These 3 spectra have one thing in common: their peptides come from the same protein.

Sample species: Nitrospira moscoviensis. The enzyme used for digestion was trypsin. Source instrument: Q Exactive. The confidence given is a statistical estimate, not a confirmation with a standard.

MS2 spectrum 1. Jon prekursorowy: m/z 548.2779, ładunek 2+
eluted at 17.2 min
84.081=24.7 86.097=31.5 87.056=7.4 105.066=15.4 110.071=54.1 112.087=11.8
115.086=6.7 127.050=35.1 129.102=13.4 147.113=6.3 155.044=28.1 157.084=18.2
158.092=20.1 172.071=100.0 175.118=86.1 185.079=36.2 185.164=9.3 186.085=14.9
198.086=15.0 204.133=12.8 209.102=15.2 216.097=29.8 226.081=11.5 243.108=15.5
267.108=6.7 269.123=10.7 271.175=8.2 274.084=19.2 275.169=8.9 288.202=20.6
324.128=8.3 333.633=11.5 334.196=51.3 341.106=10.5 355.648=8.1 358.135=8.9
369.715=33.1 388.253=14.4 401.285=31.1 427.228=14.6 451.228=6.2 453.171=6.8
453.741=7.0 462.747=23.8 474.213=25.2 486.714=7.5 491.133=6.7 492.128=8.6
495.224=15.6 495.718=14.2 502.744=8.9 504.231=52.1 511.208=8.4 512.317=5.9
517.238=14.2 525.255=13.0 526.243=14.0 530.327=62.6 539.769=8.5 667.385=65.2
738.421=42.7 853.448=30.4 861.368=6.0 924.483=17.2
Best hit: GNADAHEILR, 99%
Fragment matches:
175.118: y1
288.202: y2
401.285: y3
530.327: y4
667.385: y5
334.196: y5 2+
738.421: y6
369.715: y6 2+
853.448: y7
427.228: y7 2+
924.483: y8
462.747: y8 2+
172.071: b2
243.108: b3
358.135: b4
158.092: y1-NH3
271.175: y2-NH3
512.317: y4-H2O
453.741: y8-H2O 2+
155.044: b2-NH3
226.081: b3-NH3
341.106: b4-NH3
539.769: prec-NH3 2+
186.085: int. NA
209.102: int. AH
267.108: int. HE
324.128: int. DAH
451.228: int. AHEI
453.171: int. DAHE
86.097: immonium L/I
87.056: immonium N
110.071: immonium H
112.087: immonium R-NH3

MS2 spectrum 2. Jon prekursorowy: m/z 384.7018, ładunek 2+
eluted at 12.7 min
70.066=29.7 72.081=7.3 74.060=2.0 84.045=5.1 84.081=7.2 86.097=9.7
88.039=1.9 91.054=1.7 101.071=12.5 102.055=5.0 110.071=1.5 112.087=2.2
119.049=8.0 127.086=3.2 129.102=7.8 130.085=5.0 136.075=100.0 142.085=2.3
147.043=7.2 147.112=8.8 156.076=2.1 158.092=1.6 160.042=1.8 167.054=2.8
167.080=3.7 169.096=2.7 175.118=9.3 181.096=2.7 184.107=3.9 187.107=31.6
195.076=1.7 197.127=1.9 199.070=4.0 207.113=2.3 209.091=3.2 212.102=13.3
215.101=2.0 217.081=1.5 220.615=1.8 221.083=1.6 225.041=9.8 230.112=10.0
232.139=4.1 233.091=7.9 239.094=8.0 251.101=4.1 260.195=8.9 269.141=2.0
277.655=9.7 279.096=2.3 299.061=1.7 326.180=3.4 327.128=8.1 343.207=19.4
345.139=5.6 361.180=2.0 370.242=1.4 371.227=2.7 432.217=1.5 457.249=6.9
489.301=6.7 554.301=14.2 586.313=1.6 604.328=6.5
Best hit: DVPNPAR, 85%; else other, 15%
Fragment matches:
175.118: y1
343.207: y3
457.249: y4
554.301: y5
277.655: y5 2+
215.101: b2
158.092: y1-NH3
326.180: y3-NH3
220.615: y4-NH3 2+
269.141: y5-NH3 2+
88.039: a1
187.107: a2
70.066: immonium P
72.081: immonium V
112.087: immonium R-NH3

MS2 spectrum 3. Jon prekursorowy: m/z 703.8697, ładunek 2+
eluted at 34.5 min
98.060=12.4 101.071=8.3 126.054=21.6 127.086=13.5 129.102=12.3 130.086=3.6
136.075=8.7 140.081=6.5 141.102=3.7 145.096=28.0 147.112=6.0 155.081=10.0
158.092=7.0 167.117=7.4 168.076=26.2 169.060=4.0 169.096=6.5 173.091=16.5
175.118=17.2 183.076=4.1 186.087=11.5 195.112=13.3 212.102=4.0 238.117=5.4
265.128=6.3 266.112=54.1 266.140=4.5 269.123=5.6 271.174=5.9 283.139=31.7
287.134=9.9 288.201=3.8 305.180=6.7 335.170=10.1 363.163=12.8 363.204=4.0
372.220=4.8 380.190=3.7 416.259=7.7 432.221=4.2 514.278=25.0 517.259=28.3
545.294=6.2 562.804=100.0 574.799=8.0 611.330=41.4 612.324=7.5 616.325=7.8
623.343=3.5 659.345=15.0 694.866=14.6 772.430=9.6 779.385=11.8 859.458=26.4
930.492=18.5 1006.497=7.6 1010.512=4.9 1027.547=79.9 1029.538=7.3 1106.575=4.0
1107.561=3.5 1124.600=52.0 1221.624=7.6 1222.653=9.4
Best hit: QGPPPASINEQIR, 99%
Fragment matches:
175.118: y1
288.201: y2
416.259: y3
659.345: y5
772.430: y6
859.458: y7
930.492: y8
1027.547: y9
514.278: y9 2+
1124.600: y10
562.804: y10 2+
611.330: y11 2+
186.087: b2
283.139: b3
380.190: b4
271.174: y2-NH3
1010.512: y9-NH3
168.076: b2-H2O
169.060: b2-NH3
265.128: b3-H2O
266.112: b3-NH3
363.163: b4-NH3
101.071: a1
158.092: a2
694.866: prec-H2O 2+
127.086: int. GP-CO
141.102: int. PA-CO
155.081: int. GP
167.117: int. PP-CO
169.096: int. PA
195.112: int. PP
363.204: int. PPPA

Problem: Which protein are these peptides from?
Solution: Polymerase nucleotidyl transferase domain-containing protein (NITMOv2_1696, A0A0K2GAX1).

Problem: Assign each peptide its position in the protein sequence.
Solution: GNADAHEILR (83-92), QGPPPASINEQIR (148-160), DVPNPAR (252-258).

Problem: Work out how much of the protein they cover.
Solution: covered=30; length=260 residues; coverage=12%